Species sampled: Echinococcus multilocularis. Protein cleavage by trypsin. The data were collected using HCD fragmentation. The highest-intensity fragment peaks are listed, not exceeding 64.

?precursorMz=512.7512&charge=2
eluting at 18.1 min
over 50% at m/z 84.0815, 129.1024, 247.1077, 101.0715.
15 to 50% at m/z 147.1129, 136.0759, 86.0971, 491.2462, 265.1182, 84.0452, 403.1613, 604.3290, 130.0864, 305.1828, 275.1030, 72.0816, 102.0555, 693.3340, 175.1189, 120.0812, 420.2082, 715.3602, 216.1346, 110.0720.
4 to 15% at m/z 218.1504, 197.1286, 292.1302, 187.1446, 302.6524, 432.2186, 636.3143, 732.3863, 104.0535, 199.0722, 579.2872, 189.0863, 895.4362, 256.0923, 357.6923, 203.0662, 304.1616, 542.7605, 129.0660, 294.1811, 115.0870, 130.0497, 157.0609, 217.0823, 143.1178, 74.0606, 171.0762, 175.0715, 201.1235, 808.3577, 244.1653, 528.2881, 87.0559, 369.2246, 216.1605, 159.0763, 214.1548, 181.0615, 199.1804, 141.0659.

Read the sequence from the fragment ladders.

The neutral mass of the precursor (m/z 512.7512, 2+) is 1023.488 Da.

y ladder (C-terminus first), start = water + proton (19.018):
y1 147.1129: +128.0951 = K
y2 218.1504: +71.0375 = A
y3 305.1828: +87.0324 = S
y4 420.2082: +115.0254 = D
y5 491.2462: +71.0380 = A
y6 604.3290: +113.0828 = L/I
y7 732.3863: +128.0573 = Q
From the last y ion to the intact peptide (MH+): 292.11 = a gap that fits E + Y (order open)

So far the sequence reads [292.11 Da]QLADSAK, with masses in place of the unread parts. Read L as L or I.

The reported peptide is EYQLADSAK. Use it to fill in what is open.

292.11 = EY (calculated 292.106)
Peptide mass: 1023.487 Da (calculated).

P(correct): 99%
Annotation: 84.0452 = imm(E-H2O); 84.0815 = imm(K-NH3); 86.0971 = imm(L/I); 101.0715 = imm(Q); 102.0555 = a1; 129.1024 = y1-H2O; 130.0864 = y1-NH3; 136.0759 = imm(Y); 147.1129 = y1; 201.1235 = y2-NH3; 218.1504 = y2; 265.1182 = a2; 275.1030 = b2-H2O; 305.1828 = y3; 357.6923 = y7-H2O 2+; 403.1613 = b3-H2O; 420.2082 = y4; 491.2462 = y5; 604.3290 = y6; 715.3602 = y7-NH3; 732.3863 = y7